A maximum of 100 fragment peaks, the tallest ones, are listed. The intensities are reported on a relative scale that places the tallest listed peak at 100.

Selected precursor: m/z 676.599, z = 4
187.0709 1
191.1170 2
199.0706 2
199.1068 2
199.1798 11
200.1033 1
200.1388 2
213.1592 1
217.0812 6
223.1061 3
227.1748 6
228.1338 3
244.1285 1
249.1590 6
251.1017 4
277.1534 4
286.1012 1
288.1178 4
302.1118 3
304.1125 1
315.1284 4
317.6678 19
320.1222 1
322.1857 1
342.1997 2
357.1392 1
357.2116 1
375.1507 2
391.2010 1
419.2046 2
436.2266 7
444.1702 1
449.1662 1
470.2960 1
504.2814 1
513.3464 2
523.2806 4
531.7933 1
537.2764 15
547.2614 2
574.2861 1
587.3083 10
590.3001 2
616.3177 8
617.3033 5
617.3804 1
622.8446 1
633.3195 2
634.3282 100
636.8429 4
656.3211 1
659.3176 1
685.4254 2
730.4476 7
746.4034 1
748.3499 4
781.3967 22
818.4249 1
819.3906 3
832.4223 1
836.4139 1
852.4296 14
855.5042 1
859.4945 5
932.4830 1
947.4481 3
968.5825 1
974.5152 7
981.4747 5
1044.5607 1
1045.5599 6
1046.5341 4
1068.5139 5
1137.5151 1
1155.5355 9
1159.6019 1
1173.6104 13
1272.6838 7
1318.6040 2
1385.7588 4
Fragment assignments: 322.1857 y2 +FR | 436.2266 y3 +N | 537.2764 y4 +T | 634.3282 y5 +P | 317.6678 y5^2+ | 781.3967 y6 +F | 391.2010 y6^2+ | 852.4296 y7 +A | 981.4747 y8 +E | 1068.5139 y9 +S | 1155.5355 y10 +S | 1318.6040 y11 +Y | 227.1748 b2 +LL | 342.1997 b3 +D | 470.2960 b4 +K | 730.4476 b6 +FI | 859.4945 b7 +E | 974.5152 b8 +D | 1045.5599 b9 +A | 523.2806 b9^2+ | 1173.6104 b10 +Q | 587.3083 b10^2+ | 1272.6838 b11 +V | 636.8429 b11^2+ | 1385.7588 b12 +L | 818.4249 b14^2+ +YS | 419.2046 y3-NH3 | 616.3177 y5-H2O | 617.3033 y5-NH3 | 357.2116 b6-NH3^2+ | 199.1798 a2 | 187.0709 int. DA | 199.0706 int. SE-H2O | 199.1068 int. PT | 200.1033 int. AQ | 200.1388 int. QV-CO | 213.1592 int. VL | 217.0812 int. SE | 223.1061 int. YS-CO | 228.1338 int. QV | 244.1285 int. DK | 249.1590 int. LY-CO | 251.1017 int. YS | 277.1534 int. LY | 286.1012 int. SSE-H2O | 288.1178 int. SEA | 304.1125 int. SSE | 315.1284 int. DAQ | 375.1507 int. SSEA | 444.1702 int. EDAQ | 504.2814 int. LDKF
Best candidate: LLDKFIEDAQVLYSSEAFPTNFR (prob. 0.99)
Formula: C125H187N29O38
Theoretical neutral mass: 2702.3592 Da
Bonds covered: 19 of 22
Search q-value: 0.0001
Residues whose order the peaks leave open: F5-I6, F22-R23

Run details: Enzyme used for proteolysis: trypsin.